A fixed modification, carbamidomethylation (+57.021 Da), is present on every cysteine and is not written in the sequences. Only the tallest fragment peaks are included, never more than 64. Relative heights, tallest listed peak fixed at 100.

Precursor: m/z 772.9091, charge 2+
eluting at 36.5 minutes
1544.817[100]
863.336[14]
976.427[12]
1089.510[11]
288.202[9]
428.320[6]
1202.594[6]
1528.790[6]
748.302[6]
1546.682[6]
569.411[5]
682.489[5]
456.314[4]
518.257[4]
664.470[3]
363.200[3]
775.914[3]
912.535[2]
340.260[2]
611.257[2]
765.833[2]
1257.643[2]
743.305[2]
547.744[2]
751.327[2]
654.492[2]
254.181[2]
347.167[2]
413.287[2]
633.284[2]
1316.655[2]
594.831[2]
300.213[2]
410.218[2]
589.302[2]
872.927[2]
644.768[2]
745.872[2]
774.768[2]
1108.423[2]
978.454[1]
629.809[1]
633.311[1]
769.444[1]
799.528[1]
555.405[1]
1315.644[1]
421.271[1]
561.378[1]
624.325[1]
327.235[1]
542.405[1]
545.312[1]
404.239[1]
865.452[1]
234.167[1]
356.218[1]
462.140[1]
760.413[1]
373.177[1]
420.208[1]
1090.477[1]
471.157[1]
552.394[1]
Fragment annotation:
288.202 → y2 +LR
518.257 → y4 +DD
633.284 → y5 +D
748.302 → y6 +D
863.336 → y7 +D
976.427 → y8 +I
1089.510 → y9 +L
1202.594 → y10 +L
456.314 → b4
569.411 → b5 +L
682.489 → b6 +I
912.535 → b8 +DD
1257.643 → b11 +DDD
664.470 → b6-18
428.320 → a4
654.492 → a6
1544.817 → precursor
340.260 → internal LLL
Peptide candidates:
* KTLLLIDDDDDLR 0.99
Mods: none; Elemental formula: C66H113N17O25; Mass error: -3.7 ppm; Bond coverage: 8 of 12; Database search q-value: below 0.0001; Protein's organism: Caulobacter vibrioides; Order not shown by the fragments: K1-L3, L12-R13

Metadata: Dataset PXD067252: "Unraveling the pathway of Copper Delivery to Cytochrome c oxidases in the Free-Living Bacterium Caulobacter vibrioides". Sample from Caulobacter vibrioides NA1000. Sample conditions: strain: NA1000; material: whole cells. The protease used was trypsin. What were the spectra measured on? timsTOF Pro.